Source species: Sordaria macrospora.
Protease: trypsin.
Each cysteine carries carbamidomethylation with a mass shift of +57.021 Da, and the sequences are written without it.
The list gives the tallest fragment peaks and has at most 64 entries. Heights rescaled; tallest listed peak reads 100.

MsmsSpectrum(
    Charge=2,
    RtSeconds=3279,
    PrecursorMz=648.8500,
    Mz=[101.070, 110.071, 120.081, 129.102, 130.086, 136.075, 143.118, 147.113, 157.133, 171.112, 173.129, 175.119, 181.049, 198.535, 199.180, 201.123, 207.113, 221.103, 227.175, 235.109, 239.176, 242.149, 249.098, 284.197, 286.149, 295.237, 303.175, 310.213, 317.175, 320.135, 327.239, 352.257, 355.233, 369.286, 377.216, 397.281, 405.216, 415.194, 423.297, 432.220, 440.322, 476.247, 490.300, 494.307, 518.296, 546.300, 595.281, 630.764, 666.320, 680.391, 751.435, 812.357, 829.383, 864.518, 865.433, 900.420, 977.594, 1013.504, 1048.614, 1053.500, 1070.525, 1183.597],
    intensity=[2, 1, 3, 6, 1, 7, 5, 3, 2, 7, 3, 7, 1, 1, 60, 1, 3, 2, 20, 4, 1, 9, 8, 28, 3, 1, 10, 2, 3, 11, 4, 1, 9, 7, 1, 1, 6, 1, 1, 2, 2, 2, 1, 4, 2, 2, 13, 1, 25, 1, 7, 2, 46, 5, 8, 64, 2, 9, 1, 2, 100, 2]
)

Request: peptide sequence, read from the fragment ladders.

Since the precursor at m/z 648.8500 has charge 2+, its neutral mass is 1295.685 Da.

y-ion series, C-terminus onward, starting at 19.018 (water plus a proton):
y1 175.119: +156.101 = R
y2 303.175: +128.056 = Q
y3 432.220: +129.045 = E
y4 595.281: +163.061 = Y
y5 666.320: +71.039 = A
y6 829.383: +163.063 = Y
y7 900.420: +71.037 = A
y8 1013.504: +113.084 = L/I
y9 1070.525: +57.021 = G
Beyond the last y ion, up to the whole peptide (MH+): 226.17 = a mass that would fit L/I + L/I

The b-ion series, read from the N-terminus, with a start of 1.007 (one proton):
b2 227.175: +226.168 = a mass that would fit L/I + L/I
b3 284.197: +57.022 = G
b4 397.281: +113.084 = L/I

Combined: [226.168]GLAYAYEQR. These steps give only the mass of each gap. I and L are not distinguished.

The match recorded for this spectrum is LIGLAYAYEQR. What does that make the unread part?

Gap 226.168 -> LI (226.168)
Peptide mass: 1295.687 Da (calculated).

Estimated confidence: firm
Ion assignments:
mz,ion
101.070,imm Q
136.075,imm Y
143.118,int IG-CO
171.112,int IG
175.119,y_1
199.180,a_2
207.113,int AY-CO
227.175,b_2
235.109,int AY
242.149,int GLA
284.197,b_3
286.149,y_2-NH3
303.175,y_2
355.233,int IGLA
369.286,a_4
397.281,b_4
415.194,y_6(2+)
432.220,y_3
595.281,y_4
666.320,y_5
812.357,y_6-NH3
829.383,y_6
900.420,y_7
1013.504,y_8
1053.500,y_9-NH3
1070.525,y_9